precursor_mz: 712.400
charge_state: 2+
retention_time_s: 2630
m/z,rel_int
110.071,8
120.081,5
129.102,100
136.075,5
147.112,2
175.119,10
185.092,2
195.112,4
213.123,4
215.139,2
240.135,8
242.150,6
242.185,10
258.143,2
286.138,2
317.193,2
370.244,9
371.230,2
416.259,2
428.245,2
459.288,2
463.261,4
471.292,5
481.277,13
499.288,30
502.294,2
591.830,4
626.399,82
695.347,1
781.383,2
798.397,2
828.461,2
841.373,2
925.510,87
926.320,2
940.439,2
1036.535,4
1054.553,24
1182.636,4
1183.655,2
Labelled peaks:
y1: 175.119
y3: 317.193
y4: 416.259
y6: 626.399
y8: 828.461
y9: 925.510
y9^2+: 463.261
y10: 1054.553
y11: 1182.636
y11^2+: 591.830
b3: 242.150
b4: 370.244
b5: 499.288
b8: 798.397
y10-H2O: 1036.535
b5-H2O: 481.277
b8-NH3: 781.383
a5: 471.292
internal-PS: 185.092
internal-KE-H2O: 240.135
internal-LK: 242.185
internal-KE: 258.143
internal-LKE: 371.230
ID: AGLKEPSDPLVAAR
Estimated probability: 99%
Modifications: none
Elemental formula: C62H106N18O20
Intensity explained: 69%
Measured neutral mass: 1422.785 Da
Order not shown by the fragments: A1-L3, S7-D8, P9-L10

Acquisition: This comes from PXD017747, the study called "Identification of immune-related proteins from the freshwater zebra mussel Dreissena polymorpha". The sample was prepared from Dreissena polymorpha. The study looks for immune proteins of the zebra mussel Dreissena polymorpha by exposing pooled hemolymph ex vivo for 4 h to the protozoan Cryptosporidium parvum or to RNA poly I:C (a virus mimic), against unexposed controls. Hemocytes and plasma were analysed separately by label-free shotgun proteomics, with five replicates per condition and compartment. The proteins were cleaved with trypsin. Source instrument: Q Exactive HF.